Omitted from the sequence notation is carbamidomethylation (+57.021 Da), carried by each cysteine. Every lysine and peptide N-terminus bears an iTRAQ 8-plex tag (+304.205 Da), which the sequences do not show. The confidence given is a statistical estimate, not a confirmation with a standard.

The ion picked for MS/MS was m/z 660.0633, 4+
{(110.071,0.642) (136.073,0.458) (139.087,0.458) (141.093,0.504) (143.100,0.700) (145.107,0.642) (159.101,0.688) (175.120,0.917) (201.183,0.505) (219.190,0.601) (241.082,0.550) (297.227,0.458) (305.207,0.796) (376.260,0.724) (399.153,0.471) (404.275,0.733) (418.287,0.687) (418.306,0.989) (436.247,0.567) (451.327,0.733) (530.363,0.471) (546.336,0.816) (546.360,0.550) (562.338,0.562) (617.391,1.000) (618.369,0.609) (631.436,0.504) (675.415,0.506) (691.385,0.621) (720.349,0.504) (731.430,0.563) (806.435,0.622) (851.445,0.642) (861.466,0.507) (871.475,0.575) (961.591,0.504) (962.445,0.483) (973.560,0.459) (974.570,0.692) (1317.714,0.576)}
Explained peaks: y1 (175.120) | b1 (436.247) | y8 (962.445)
Peptide call: MQQNIQELEEQLEEEESAR (60%)
Neutral mass: 2636.224 Da

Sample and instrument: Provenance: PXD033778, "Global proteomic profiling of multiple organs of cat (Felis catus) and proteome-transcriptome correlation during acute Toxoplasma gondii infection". Biological source: Felis catus. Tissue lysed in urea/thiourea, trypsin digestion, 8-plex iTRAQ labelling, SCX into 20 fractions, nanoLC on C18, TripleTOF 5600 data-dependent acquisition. Sample conditions: time: 7 days post-infection. Protein cleavage by trypsin. The measurements were made on TripleTOF 5600.